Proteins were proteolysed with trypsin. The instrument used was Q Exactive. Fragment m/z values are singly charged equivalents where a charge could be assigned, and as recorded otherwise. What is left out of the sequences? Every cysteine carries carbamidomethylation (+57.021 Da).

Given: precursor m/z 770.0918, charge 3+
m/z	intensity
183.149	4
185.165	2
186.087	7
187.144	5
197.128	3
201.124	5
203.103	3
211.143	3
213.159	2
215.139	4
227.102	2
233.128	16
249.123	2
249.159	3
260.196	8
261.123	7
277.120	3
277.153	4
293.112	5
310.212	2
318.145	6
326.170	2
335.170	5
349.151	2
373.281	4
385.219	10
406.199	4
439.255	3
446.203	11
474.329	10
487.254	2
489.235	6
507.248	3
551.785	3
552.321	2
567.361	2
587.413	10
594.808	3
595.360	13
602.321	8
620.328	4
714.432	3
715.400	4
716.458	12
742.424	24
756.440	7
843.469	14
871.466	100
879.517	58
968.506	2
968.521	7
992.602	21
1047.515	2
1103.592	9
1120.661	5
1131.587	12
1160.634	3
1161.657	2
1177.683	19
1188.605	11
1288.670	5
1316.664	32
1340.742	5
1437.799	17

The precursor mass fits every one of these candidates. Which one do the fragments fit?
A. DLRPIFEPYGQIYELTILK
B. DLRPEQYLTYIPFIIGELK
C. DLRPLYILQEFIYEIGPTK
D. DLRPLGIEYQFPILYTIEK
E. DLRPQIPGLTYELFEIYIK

Candidate A. Matched b and y fragment ions: 21 for A, 2 for B, 2 for C, 3 for D and 3 for E.

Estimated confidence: 99%
Matched peaks: y2 260.196, y3 373.281, y3 2+ 187.144, y4 474.329, y5 587.413, y6 716.458, y7 879.517, y8 992.602, y9 1120.661, y10 1177.683, y11 1340.742, y12 1437.799, b3 385.219, b5 595.360, b6 742.424, b7 871.466, b8 968.521, b9 1131.587, b10 1188.605, b10 2+ 594.808, b11 1316.664, y9-NH3 2+ 552.321, b4-NH3 2+ 233.128, a2 201.124, a5 567.361, a6 714.432, a7 843.469, a9 1103.592, a11 1288.670, int(PI-CO) 183.149, int(GQ) 186.087, int(LT-H2O) 197.128, int(PI) 211.143, int(LT) 215.139, int(EP) 227.102, int(FE-CO) 249.123, int(IY-CO) 249.159, int(PY) 261.123, int(FE) 277.120, int(IY) 277.153, int(YE) 293.112, int(PYG) 318.145, int(YGQ) 349.151, int(IYE) 406.199, int(PYGQ) 446.203, int(PIFE) 487.254, int(YELT) 507.248